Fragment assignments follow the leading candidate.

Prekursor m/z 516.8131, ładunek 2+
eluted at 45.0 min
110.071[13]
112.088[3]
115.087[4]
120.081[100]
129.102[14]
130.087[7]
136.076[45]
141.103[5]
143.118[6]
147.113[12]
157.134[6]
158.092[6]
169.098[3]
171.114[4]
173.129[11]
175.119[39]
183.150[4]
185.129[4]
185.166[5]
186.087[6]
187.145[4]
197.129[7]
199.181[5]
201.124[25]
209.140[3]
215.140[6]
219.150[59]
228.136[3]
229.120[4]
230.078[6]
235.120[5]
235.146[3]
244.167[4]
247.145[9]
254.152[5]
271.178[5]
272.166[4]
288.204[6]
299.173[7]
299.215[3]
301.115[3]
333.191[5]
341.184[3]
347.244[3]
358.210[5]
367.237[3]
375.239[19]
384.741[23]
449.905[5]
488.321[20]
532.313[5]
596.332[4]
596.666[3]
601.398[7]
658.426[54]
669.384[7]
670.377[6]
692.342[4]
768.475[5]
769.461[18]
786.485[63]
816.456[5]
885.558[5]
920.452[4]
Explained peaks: 175.12 = y1 +R | 288.20 = y2 +L | 375.24 = y3 +S | 488.32 = y4 +I | 601.40 = y5 +I | 658.43 = y6 +G | 786.49 = y7 +Q | 885.56 = y8 +V | 247.15 = b2 +FV | 158.09 = y1-NH3 | 271.18 = y2-NH3 | 358.21 = y3-NH3 | 768.48 = y7-H2O | 769.46 = y7-NH3 | 384.74 = y7-H2O++ | 219.15 = a2 | 143.12 = internal GI-CO | 171.11 = internal GI | 173.13 = internal IS-CO | 186.09 = internal QG | 201.12 = internal IS | 228.14 = internal VQ | 299.17 = internal QGI | 112.09 = Imm-R-NH3 | 120.08 = Imm-F
Leading candidate: FVQGIISLR (prob. 99%)
Molecular formula: C48H81N13O12
Intensity explained: 68%
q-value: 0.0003
Measured neutral mass: 1031.612 Da

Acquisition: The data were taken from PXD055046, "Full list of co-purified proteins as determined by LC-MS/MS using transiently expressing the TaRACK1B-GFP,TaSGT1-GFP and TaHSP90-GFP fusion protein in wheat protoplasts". Sample origin: Triticum aestivum. Recorded for this sample: material: protoplasts; genotype: transient expression of TaSGT1-GFP; treatment: bait TaSGT1-GFP; time: 16 h after transfection; extract: immunoprecipitation eluate. Digestion was done with trypsin. MS2 fragmentation method: HCD.